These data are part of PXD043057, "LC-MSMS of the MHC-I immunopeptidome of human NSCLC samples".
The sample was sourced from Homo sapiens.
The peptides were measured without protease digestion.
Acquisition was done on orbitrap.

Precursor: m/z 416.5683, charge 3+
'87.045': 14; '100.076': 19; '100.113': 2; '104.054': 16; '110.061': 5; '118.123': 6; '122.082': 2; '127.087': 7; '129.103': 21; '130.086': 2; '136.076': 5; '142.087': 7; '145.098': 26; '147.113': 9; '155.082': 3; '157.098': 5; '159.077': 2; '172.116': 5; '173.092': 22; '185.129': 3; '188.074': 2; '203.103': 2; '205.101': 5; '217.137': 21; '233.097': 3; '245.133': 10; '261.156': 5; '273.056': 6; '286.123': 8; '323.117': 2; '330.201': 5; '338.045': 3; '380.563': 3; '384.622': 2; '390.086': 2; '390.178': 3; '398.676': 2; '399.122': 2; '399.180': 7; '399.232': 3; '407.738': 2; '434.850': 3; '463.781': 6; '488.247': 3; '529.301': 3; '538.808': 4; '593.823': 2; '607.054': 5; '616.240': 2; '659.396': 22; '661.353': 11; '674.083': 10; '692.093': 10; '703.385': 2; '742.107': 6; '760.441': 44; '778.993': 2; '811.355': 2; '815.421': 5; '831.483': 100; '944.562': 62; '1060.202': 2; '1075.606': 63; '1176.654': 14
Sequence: ATMLATGGNRKK (99%)
PTMs: none
Elemental formula: C51H94N18O16S
Theoretical neutral mass: 1246.6816 Da
Share of listed intensity explained: 71%
Bond coverage: 7 of 11
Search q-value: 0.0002
Protein's organism: Homo sapiens
Precursor neutral mass: 1246.683 Da
Peaks accounted for: 147.113 -> y1 +K, 659.396 -> y6, 330.201 -> y6^2, 760.441 -> y7 +T, 831.483 -> y8 +A, 944.562 -> y9 +L, 1075.606 -> y10 +M, 1176.654 -> y11 +T, 173.092 -> b2 +AT, 129.103 -> y1-H2O, 130.086 -> y1-NH3, 463.781 -> y9-H2O^2, 529.301 -> y10-H2O^2, 155.082 -> b2-H2O, 286.123 -> b3-H2O, 145.098 -> a2, 159.077 -> int TG, 185.129 -> int LA, 205.101 -> int TM-CO, 217.137 -> int ML-CO, 233.097 -> int TM, 245.133 -> int ML, 104.054 -> imm M